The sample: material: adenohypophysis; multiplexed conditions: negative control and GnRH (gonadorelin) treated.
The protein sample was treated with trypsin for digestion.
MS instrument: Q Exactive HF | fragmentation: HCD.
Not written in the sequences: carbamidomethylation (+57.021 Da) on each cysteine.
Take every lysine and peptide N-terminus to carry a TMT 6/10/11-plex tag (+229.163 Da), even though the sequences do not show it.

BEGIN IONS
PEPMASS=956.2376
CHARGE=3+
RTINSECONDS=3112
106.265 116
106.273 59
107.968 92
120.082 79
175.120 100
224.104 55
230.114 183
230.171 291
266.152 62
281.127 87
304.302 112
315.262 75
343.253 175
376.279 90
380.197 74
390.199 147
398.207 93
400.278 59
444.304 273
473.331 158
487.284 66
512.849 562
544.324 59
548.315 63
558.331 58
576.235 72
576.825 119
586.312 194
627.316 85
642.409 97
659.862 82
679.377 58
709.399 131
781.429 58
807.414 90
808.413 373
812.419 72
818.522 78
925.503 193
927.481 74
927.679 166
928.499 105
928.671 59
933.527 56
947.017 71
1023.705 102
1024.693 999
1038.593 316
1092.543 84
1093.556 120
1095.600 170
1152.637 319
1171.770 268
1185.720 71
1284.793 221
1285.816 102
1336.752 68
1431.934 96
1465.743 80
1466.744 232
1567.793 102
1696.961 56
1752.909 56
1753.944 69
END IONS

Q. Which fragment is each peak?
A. [(376.279, "y1"), (473.331, "y2"), (1024.693, "y5"), (512.849, "y5++"), (1171.770, "y6"), (1431.934, "y8"), (390.199, "b1"), (586.312, "b3"), (812.419, "b5"), (925.503, "b6"), (1038.593, "b7"), (1095.600, "b8"), (1152.637, "b9"), (558.331, "a3"), (120.082, "immonium F"), (230.171, "whole tag")]

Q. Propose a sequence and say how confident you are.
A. CPVPELLGGPSVFIFPPKPK
P(correct): 0.99

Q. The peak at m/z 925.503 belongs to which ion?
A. m/z 925.503 corresponds to b6, i.e. the first 6 residues (CPVPEL), charge 1+.